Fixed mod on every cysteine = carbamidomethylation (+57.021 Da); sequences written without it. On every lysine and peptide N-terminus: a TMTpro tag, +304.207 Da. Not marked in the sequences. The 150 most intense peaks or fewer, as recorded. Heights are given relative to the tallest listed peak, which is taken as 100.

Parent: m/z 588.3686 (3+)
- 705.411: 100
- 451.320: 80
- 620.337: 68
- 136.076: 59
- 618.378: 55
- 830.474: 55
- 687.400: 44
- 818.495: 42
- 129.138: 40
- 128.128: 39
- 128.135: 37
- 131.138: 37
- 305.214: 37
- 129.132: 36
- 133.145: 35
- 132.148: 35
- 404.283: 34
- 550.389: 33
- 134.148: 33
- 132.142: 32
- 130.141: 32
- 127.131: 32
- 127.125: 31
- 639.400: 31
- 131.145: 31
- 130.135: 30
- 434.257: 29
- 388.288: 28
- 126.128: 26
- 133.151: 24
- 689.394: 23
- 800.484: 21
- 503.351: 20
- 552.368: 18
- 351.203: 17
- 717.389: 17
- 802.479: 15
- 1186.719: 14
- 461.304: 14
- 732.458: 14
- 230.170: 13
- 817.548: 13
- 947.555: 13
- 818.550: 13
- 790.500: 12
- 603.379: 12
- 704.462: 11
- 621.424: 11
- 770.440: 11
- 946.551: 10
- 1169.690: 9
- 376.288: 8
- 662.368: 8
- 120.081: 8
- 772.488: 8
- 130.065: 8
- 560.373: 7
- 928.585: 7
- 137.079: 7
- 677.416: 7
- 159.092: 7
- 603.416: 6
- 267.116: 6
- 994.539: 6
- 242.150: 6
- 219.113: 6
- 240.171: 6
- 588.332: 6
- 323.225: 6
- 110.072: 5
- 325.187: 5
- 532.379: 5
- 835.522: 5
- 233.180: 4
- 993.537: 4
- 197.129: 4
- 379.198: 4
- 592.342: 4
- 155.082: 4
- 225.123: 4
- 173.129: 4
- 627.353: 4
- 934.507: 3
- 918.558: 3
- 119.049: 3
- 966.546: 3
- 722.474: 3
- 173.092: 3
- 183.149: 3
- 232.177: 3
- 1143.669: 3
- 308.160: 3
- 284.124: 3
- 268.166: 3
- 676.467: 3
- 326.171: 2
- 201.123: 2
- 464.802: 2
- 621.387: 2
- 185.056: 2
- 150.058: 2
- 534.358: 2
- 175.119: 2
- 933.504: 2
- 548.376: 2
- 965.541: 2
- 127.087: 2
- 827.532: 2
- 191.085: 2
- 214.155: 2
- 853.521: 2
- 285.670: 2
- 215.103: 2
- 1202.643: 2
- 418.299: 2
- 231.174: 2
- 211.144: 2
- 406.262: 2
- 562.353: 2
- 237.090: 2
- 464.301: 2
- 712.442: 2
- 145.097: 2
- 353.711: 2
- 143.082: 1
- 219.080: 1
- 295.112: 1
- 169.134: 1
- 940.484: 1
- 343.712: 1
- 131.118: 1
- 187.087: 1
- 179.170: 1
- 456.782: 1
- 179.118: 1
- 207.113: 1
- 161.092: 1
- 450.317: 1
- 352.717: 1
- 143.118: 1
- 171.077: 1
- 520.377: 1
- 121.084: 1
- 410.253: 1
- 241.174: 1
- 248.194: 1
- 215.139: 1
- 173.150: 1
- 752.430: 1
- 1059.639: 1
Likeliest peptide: VVDSLQLT[Dehydrated]AVK 0.80
Annotated peaks: 705.41 b4 | 451.32 y1 | 618.38 b3 | 687.40 b4-H2O | 818.50 b5 | 129.14 tag reporter | 128.13 tag reporter | 128.14 tag reporter | 131.14 tag reporter | 305.21 intact tag | 129.13 tag reporter | 133.15 tag reporter | 132.15 tag reporter | 404.28 b1 | 550.39 y2 | 134.15 tag reporter | 132.14 tag reporter | 130.14 tag reporter | 127.13 tag reporter | 127.13 tag reporter | 131.15 tag reporter | 130.14 tag reporter | 126.13 tag reporter | 133.15 tag reporter | 800.48 b5-H2O | 503.35 b2 | 817.55 y5 | 818.55 y5+i | 790.50 a5 | 704.46 y4 | 621.42 y3 | 946.55 b6 | 376.29 a1 | 928.59 y6-NH3 | 677.42 a4 | 603.42 y3-H2O | 242.15 internal-LQ | 325.19 internal-QLT[Dehydrated] | 532.38 y2-H2O | 197.13 internal-LT[Dehydrated] | 155.08 internal-T[Dehydrated]A | 173.13 internal-SL-CO | 918.56 a6 | 268.17 internal-LT[Dehydrated]A | 201.12 internal-SL | 127.09 internal-T[Dehydrated]A-CO | 214.16 internal-LQ-CO | 215.10 internal-VD | 464.30 y6-H2O(2+) | 169.13 internal-LT[Dehydrated]-CO | 179.12 internal-LT[Dehydrated]-H2O | 1059.64 b7

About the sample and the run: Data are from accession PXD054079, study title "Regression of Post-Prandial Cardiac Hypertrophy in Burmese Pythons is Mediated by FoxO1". The sample was sourced from Python bivittatus. The study asks how post-prandial cardiac hypertrophy in Burmese pythons regresses during fasting after a meal. Python ventricular tissue from several feeding timepoints (2 pythons per timepoint, 2 preparations per ventricle) was profiled by TMT-based proteomics alongside transcriptomics, and FoxO1 function was tested in cultured cardiomyocytes treated with post-fed python plasma. Sample conditions: material: heart ventricle tissue; mixed: pooled feeding timepoints (TMT multiplex). Cleavage enzyme: trypsin. Acquisition instrument: Q Exactive HF-X. These are deconvoluted peaks, so an ion of higher charge, the precursor included, can appear at its 1+ m/z.